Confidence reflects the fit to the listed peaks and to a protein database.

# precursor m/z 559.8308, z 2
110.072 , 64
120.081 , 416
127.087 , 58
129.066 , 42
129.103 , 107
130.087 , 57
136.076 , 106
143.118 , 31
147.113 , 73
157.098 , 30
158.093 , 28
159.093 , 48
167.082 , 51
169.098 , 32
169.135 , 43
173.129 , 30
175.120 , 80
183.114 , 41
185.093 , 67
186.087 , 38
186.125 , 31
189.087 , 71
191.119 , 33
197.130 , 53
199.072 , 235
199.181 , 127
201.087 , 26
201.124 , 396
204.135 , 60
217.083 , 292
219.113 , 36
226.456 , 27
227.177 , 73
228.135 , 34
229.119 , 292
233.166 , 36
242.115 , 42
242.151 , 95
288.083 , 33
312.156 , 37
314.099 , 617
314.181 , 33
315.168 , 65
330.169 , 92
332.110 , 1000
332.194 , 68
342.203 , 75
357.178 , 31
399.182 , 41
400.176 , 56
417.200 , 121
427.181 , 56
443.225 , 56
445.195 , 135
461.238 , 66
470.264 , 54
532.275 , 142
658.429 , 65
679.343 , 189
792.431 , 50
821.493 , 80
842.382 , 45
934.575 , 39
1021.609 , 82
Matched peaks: 175.120 y1 +R, 658.429 y6, 821.493 y7 +Y, 934.575 y8 +L, 1021.609 y9 +S, 185.093 b2 +PS, 461.238 b4 +LY, 158.093 y1-NH3, 167.082 b2-H2O, 157.098 a2, 136.076 immonium Y
Peptide call: PSLYSLIGLR (75%); or none of these (25%)
Measured neutral mass: 1117.647 Da

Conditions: Proteolytic enzyme: trypsin. The method of fragmentation was HCD.